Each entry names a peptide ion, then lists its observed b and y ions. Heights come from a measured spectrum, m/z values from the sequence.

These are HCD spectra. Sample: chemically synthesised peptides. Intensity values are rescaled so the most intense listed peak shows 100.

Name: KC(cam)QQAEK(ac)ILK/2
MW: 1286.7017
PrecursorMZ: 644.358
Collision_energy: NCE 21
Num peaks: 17
147.113 19 y(1)
260.197 20 y(2)
289.133 14 b(2)
458.221 11 b(7)^2
514.763 10 b(8)^2
543.386 12 y(4)
571.305 12 b(9)^2
580.311 100 y(9)^2
672.429 4 y(5)
743.466 8 y(6)
745.330 9 b(6)
871.525 10 y(7)
915.435 11 b(7)
999.583 19 y(8)
1028.519 21 b(8)
1141.603 25 b(9)
1159.614 58 y(9)

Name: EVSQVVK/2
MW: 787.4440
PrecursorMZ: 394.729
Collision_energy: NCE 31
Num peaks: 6
147.113 83 y(1)
229.118 4 b(2)
246.181 64 y(2)
345.250 36 y(3)
473.308 14 y(4)
560.340 100 y(5)

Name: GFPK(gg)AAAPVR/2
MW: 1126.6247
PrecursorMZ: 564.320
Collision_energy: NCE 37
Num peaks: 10
175.119 11 y(1)
205.097 1 b(2)
371.240 11 y(3)
413.748 7 y(7)^2
442.277 10 y(4)
462.275 100 y(8)^2
513.314 23 y(5)
584.352 65 y(6)
826.489 26 y(7)
923.542 33 y(8)

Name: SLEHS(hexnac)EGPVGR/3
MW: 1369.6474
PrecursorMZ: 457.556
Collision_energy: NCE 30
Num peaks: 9
175.119 16 y(1)
201.123 54 b(2)
214.634 3 y(4)^2
232.140 34 y(2)
330.166 11 b(3)
428.262 21 y(4)
467.225 42 b(4)
485.283 100 y(5)
614.326 69 y(6)

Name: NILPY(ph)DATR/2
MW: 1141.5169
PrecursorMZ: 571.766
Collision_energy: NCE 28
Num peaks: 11
175.119 3 y(1)
228.134 42 b(2)
276.167 1 y(2)
341.218 14 b(3)
347.204 4 y(3)
401.660 40 y(6)^2
458.202 37 y(7)^2
462.231 1 y(4)
705.260 3 y(5)
802.313 100 y(6)
915.397 44 y(7)

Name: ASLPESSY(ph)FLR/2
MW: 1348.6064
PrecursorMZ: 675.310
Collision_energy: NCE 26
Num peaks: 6
539.734 100 y(8)^2
596.276 13 y(9)^2
765.333 2 y(5)
852.365 7 y(6)
981.408 2 y(7)
1078.460 21 y(8)

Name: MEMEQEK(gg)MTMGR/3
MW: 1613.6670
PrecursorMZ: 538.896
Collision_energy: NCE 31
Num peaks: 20
175.119 11 y(1)
232.140 29 y(2)
261.090 72 b(2)
363.181 33 y(3)
392.131 9 b(3)
419.207 12 y(6)^2
464.229 100 y(4)
483.728 5 y(7)^2
510.710 3 b(7)^2
547.758 9 y(8)^2
595.269 99 y(5)
612.279 12 y(9)^2
677.799 38 y(10)^2
742.321 21 y(11)^2
778.275 7 b(6)
837.407 28 y(6)
966.450 29 y(7)
1020.412 4 b(7)
1094.508 13 y(8)
1223.551 5 y(9)

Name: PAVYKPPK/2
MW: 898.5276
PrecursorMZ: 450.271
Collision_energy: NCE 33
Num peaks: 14
147.113 31 y(1)
169.097 43 b(2)
244.166 29 y(2)
268.166 12 b(3)
328.692 4 b(6)^2
341.218 100 y(3)
401.745 4 y(7)^2
431.229 4 b(4)
469.313 8 y(4)
559.324 6 b(5)
632.377 18 y(5)
656.377 10 b(6)
731.445 22 y(6)
802.482 27 y(7)